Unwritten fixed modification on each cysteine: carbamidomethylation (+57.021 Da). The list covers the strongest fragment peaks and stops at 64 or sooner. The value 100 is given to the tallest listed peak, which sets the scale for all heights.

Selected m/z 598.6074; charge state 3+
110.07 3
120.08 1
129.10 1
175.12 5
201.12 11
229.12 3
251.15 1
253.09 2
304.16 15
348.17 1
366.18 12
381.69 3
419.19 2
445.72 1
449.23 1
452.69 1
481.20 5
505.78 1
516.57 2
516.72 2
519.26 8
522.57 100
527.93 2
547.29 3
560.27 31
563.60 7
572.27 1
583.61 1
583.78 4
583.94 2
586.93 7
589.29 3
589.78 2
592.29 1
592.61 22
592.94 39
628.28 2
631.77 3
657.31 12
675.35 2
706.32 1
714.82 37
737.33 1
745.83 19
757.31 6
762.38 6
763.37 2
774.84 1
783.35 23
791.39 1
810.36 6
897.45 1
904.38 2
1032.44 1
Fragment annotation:
m/z 175.12: y1+
m/z 304.16: y2+
m/z 419.19: y3+
m/z 547.29: y4+
m/z 675.35: y5+
m/z 762.38: y6+
m/z 381.69: y6++
m/z 445.72: y7++
m/z 519.26: y8++
m/z 583.78: y9++
m/z 657.31: y10++
m/z 714.82: y11++
m/z 783.35: y12++
m/z 522.57: y12+++
m/z 560.27: y13+++
m/z 229.12: b2+
m/z 366.18: b3+
m/z 481.20: b4+
m/z 628.28: b5+
m/z 757.31: b6+
m/z 904.38: b7+
m/z 452.69: b7++
m/z 1032.44: b8+
m/z 516.72: b8++
m/z 745.83: b12++
m/z 810.36: b13++
m/z 706.32: y11-NH3++
m/z 774.84: y12-NH3++
m/z 348.17: b3-H2O+
m/z 737.33: b12-NH3++
m/z 201.12: a2+
m/z 592.61: precursor-H2O+++
m/z 592.94: precursor-NH3+++
m/z 251.15: int. IH
m/z 253.09: int. HD
m/z 110.07: imm. H
m/z 120.08: imm. F
Interpretation: DIHDFEFQSQKDER, almost certain, 99%
Mods: none
Monoisotopic mass: 1792.8016 Da
Precursor error: -0.7 ppm
Share of listed intensity explained: 91%
Backbone bonds with an ion: 13 of 13

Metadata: Sample details: run type: standard. Fragmentation | HCD. These are synthetic peptides, not a digest.